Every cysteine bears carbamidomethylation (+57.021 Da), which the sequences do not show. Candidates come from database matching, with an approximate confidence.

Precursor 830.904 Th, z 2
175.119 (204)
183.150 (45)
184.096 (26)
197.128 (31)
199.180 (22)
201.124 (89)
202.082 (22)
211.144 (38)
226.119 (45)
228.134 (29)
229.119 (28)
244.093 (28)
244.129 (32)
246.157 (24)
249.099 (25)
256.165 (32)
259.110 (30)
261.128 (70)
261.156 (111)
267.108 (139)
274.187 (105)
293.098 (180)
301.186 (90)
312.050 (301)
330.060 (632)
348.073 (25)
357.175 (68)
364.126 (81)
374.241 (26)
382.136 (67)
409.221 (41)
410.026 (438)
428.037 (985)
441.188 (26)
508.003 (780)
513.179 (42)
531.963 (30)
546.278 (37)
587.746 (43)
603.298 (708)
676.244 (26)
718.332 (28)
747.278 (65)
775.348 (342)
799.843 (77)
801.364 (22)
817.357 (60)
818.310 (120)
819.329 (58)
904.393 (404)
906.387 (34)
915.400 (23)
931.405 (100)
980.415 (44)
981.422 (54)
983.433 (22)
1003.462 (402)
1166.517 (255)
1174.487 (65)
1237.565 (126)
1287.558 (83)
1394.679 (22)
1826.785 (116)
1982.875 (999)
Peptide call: HEDMYAAINELINK
Conf.: probable, 90%
Competing matches: n/a
Molecular formula: C72H113N19O24S
Share of listed intensity explained: 11%
Backbone bonds with an ion: 10 of 13
Neutral mass: 1659.793 Da
Peak annotations:
mz,ion
244.129,y2-17
249.099,b2-18
261.156,y2
267.108,b2
364.126,b3-18
374.241,y3
382.136,b3
513.179,b4
587.746,b10^2
676.244,b5
747.278,b6
818.310,b7
931.405,b8
1174.487,b10
1287.558,b11
1394.679,y12

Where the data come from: Phosphopeptide enrichment by HAMMOC; proteomics LC-MS/MS processed with MaxQuant. The protein sample was treated with trypsin for digestion.